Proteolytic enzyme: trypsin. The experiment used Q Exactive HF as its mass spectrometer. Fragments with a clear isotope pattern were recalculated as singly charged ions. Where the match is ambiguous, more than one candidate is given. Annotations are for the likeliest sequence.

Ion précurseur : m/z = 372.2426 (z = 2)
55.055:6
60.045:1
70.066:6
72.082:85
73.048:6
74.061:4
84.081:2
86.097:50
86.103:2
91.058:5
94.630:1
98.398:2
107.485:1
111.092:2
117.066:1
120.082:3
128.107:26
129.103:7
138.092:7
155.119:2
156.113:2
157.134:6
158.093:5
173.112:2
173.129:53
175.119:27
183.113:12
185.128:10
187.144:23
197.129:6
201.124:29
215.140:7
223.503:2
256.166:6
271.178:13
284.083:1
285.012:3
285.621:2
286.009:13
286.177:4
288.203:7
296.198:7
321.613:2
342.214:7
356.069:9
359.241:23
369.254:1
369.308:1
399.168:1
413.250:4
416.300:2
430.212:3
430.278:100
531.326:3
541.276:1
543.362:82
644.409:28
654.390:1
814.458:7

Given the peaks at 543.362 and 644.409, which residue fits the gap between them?
gap=101.047; residue=threonine (T); residue mass=101.048

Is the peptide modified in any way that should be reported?
The answer is no.

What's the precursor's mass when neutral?
742.471 Da, where the mass equals 2 times (m/z − 1.00728).

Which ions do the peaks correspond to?
175.119 [y1+], 288.203 [y2+], 359.241 [y3+], 430.278 [y4+], 543.362 [y5+], 644.409 [y6+], 201.124 [b2+], 158.093 [y1-NH3+], 271.178 [y2-NH3+], 342.214 [y3-NH3+], 413.250 [y4-NH3+], 183.113 [b2-H2O+], 296.198 [b3-H2O+], 173.129 [a2+], 157.134 [int. IA-CO], 185.128 [int. IA], 187.144 [int. TI-CO], 197.129 [int. TI-H2O], 215.140 [int. TI], 256.166 [int. IAA], 286.177 [int. TIA], 72.082 [V immonium], 74.061 [T immonium], 86.097 [L/I immonium]

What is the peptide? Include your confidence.
VTIAALR
ID confidence: confident, 99%

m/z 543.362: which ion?
The peak at m/z 543.362 is y5+: the last 5 residues (IAALR), charge 1+.

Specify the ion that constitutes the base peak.
For m/z 430.278, the assignment is y4+: the last 4 residues (AALR), charge 1+.

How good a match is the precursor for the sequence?
The calculated value is m/z 372.2423, and the resulting error is +0.7 ppm.